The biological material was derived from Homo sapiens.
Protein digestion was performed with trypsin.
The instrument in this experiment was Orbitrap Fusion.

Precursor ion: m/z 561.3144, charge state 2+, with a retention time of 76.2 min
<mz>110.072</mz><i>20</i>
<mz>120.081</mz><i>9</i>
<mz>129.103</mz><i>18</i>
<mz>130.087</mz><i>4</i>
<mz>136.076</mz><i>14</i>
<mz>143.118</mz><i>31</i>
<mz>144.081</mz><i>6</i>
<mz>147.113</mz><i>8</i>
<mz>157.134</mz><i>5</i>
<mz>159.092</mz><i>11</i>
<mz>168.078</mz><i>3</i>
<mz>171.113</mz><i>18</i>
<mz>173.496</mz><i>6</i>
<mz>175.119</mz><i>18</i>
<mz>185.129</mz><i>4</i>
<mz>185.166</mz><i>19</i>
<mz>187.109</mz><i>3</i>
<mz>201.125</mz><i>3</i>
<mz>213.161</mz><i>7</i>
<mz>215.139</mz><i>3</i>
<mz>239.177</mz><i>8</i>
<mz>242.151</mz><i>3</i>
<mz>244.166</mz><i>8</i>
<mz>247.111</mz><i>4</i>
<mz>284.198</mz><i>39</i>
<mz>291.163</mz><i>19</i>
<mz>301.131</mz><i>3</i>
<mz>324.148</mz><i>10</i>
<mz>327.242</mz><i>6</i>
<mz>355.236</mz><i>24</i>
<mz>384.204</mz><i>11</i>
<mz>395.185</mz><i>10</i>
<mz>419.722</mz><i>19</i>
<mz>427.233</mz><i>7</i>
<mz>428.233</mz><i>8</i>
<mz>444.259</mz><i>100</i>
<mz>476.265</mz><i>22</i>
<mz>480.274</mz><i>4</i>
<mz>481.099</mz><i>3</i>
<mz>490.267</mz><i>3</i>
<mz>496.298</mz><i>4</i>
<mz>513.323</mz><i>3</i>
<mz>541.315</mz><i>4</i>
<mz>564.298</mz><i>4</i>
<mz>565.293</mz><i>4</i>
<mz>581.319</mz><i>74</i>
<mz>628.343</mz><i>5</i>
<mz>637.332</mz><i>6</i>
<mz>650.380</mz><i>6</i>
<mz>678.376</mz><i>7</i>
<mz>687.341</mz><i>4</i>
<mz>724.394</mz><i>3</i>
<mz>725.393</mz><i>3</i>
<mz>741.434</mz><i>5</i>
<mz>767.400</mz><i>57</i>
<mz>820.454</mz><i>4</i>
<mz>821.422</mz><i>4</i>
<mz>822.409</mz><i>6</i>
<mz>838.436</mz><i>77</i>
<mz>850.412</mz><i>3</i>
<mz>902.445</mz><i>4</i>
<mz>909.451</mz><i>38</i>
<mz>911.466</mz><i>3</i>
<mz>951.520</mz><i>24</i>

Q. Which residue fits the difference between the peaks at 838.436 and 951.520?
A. The observed gap, 113.084, agrees with the residue mass of leucine or isoleucine (L/I), 113.084.

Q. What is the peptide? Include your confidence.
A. GIIAWHPTAR
P(correct): 99%
Runners-up: none found

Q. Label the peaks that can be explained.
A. y4 444.259, y7 838.436, y5 581.319, y6 767.400, b3 284.198, a2 143.118, b4 355.236, y8 951.520, y8++ 476.265, immonium H 110.072, y5++ 291.163, y7++ 419.722, b2 171.113, y1 175.119, immonium W 159.092, y6++ 384.204, int. AWH 395.185, int. WH 324.148, y4-NH3 427.233, b6 678.376, a6 650.380, a4 327.242, int. IA-CO 157.134, int. IA 185.129, b5 541.315, a5 513.323

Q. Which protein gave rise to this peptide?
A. Coronin-1B (CORO1B, Q9BR76), residues 136 to 145.

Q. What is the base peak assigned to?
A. m/z 444.259 is due to y4, that is, the last 4 residues (PTAR), charge 1+.

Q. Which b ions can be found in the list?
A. b2, b3, b4, b5 and b6.